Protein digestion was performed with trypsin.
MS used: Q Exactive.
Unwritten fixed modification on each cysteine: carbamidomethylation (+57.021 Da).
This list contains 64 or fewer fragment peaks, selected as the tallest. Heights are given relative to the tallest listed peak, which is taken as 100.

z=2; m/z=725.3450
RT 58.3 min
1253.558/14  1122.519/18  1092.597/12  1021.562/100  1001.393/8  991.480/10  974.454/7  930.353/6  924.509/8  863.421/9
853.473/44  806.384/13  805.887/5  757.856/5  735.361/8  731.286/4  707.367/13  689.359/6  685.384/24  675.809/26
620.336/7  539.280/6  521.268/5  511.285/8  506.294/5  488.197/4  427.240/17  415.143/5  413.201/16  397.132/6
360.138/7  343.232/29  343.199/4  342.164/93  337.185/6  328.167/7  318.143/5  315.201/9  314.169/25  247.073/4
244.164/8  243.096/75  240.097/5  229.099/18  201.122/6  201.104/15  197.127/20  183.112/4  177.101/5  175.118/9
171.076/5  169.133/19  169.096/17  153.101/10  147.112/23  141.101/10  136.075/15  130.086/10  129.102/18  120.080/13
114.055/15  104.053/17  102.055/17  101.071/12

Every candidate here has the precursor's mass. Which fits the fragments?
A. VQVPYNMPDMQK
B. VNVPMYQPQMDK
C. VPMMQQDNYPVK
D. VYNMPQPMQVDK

Answer: C

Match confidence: 99%
Peak annotations: 101.071 is Q immonium | 104.053 is M immonium | 129.102 is y1-H2O | 130.086 is y1-NH3 | 136.075 is Y immonium | 147.112 is y1 | 169.133 is a2 | 197.127 is b2 | 328.167 is b3 | 343.232 is y3 | 360.138 is internal PMM | 488.197 is internal PMMQ | 506.294 is y4 | 620.336 is y5 | 675.809 is y11++ | 731.286 is internal PMMQQD | 735.361 is y6 | 863.421 is y7 | 974.454 is y8-NH3 | 991.480 is y8 | 1122.519 is y9 | 1253.558 is y10